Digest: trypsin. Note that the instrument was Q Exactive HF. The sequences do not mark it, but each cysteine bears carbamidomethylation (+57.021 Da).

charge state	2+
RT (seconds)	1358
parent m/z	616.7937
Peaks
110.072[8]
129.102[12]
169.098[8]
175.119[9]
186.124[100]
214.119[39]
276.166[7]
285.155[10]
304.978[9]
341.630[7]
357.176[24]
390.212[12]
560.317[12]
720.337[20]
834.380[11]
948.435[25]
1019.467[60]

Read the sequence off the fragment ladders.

Charge 2+ and m/z 616.7937 put the neutral mass of the precursor at 1231.573 Da.

Starting from water plus a proton (19.018), the y series reads from the C-terminus:
y1 175.119: +156.101 = R
y2 276.166: +101.047 = T
y3 390.212: +114.046 = N
y5 560.317: +170.105 = a gap consistent with A + V, or G + L/I
y6 720.337: +160.020 = C(+57.02)
y7 834.380: +114.043 = N
y8 948.435: +114.055 = N
y9 1019.467: +71.032 = A
Remainder from the last y ion to MH+: 213.11 = a gap consistent with G + R, or N + V

Series: b; read from: N-terminus; start: a proton (1.007):
b2 214.119: +213.112 = a gap consistent with G + R, or N + V
b3 285.155: +71.036 = A

Sequence with mass gaps: <213.112>ANNC<170.105>NTR.

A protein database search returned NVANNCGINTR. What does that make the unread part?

213.112: NV, 213.111 by calculation
170.105: GI, 170.106 by calculation
Calculated mass 1231.573 Da; observed 1231.573 Da.

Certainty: 99%
Fragment assignments:
mz,ion
175.119,y1
186.124,a2
214.119,b2
276.166,y2
285.155,b3
390.212,y3
560.317,y5
720.337,y6
834.380,y7
948.435,y8
1019.467,y9